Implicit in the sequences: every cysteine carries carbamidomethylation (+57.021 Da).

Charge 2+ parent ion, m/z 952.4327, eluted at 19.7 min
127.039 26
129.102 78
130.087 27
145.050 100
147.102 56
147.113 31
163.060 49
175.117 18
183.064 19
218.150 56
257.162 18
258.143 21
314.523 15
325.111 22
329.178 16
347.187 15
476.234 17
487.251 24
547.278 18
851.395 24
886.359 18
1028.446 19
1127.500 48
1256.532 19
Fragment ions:
- 147.113: y1 +K
- 218.150: y2 +A
- 347.187: y3 +E
- 476.234: y4 +E
- 547.278: y5 +A
- 851.395: y16++
- 886.359: b8
- 1028.446: b10 +AA
- 1127.500: b11 +V
- 1256.532: b12 +E
- 129.102: y1-H2O
- 130.087: y1-NH3
- 329.178: y3-H2O
Suggested sequence: SDEPARDDAAVETAEEAK (0.99)
Molecular formula: C76H122N22O35; Calculated mass: 1902.8443 Da; Precursor mass error: +3.4 ppm; Bonds covered: 10 of 17; From protein: Biogenesis of lysosome-related organelles complex 1 subunit 2 (BLOC1S2, Q6QNY1); Protein positions: 13-30; Organism: Homo sapiens; Order not fixed by the main ion series: S1-D2, E3-D8

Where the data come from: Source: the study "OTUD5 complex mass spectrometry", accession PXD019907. The analysed material came from Homo sapiens. The protein sample was treated with trypsin for digestion. The instrument was Q Exactive HF, and the fragmentation method was HCD.